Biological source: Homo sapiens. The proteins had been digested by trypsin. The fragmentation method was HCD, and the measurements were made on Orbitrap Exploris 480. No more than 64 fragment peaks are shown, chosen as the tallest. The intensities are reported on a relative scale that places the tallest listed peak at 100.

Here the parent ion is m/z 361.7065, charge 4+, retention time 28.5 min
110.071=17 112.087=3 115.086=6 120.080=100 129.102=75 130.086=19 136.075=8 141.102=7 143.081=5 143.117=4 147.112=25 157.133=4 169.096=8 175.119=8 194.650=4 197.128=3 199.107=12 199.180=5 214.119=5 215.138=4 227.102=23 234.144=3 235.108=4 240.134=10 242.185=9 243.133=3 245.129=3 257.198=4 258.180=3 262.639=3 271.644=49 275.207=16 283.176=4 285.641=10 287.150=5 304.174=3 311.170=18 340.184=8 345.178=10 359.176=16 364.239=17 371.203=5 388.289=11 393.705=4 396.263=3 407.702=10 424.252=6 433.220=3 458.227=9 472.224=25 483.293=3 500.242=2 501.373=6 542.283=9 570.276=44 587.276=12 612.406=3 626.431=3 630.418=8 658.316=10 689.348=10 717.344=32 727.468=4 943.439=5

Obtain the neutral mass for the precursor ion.
The neutral mass is 1442.797 Da, from (m/z − 1.00728) × 4.

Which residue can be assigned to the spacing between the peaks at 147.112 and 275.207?
Gap: 128.095 | Match: lysine (K) | Residue mass: 128.095

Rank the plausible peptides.
FREHFPEILKK
Certainty: secure, 99%

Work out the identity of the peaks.
110.071: Imm-H, 112.087: Imm-R-NH3, 120.080: Imm-F, 129.102: y1-H2O, 130.086: y1-NH3, 147.112: y1, 194.650: y3 2+, 199.107: PE-CO internal, 215.138: EI-CO internal, 227.102: PE internal, 242.185: LK internal, 243.133: EI internal, 245.129: FP internal, 257.198: y2-H2O, 258.180: y2-NH3, 275.207: y2, 285.641: b4 2+, 287.150: b2-NH3, 304.174: b2, 340.184: PEI internal, 359.176: b5 2+, 364.239: y6 2+, 388.289: y3, 407.702: b6 2+, 433.220: b3, 472.224: b7 2+, 501.373: y4, 542.283: a4, 570.276: b4, 612.406: y5-H2O, 630.418: y5, 689.348: a5, 717.344: b5, 727.468: y6, 943.439: b7

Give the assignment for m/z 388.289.
The signal at m/z 388.289 is annotated y3: the last 3 residues (LKK), charge 1+.

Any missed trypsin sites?
The chain stayed uncut after R2 and K10, which makes 2.

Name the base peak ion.
m/z 120.080, ion Imm-F, the immonium ion of phenylalanine.